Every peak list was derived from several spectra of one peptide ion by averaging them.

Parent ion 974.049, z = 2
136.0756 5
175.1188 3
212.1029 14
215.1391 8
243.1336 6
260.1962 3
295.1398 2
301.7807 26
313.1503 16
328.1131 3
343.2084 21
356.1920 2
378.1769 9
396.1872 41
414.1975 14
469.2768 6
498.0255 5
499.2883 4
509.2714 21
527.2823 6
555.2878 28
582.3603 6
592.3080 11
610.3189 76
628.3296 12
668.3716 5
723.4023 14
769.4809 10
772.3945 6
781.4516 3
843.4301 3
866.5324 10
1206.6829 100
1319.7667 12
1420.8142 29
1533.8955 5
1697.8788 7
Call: (cam)-PGTTITIPSQLLLPDAPR (prob. 99%)
Chemical formula: C87H147N23O27; Protein match: Probable L,D-transpeptidase YnhG (ynhG, P76193); Protein positions: 78-95; Taxon: Escherichia coli; Order not fixed by the main ion series: P1-G2, P8-L11, P14-D15, A16-P17
Fragment assignments: {"y1+": 175.12, "b2+": 212.10, "internal TI": 215.14, "b3-H2O+": 295.14, "b3+": 313.15, "y3+": 343.21, "b4-H2O+": 396.19, "b4+": 414.20, "a5+": 499.29, "b5-H2O+": 509.27, "b5+": 527.28, "y5+": 555.29, "b6-H2O+": 610.32, "b6+": 628.33, "y6+": 668.37, "b7-H2O+": 723.40, "y7+": 781.45, "y11+": 1206.68, "y12+": 1319.77, "y13+": 1420.81, "y14+": 1533.90}

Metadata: organism=Escherichia coli. Peptides were fragmented with HCD.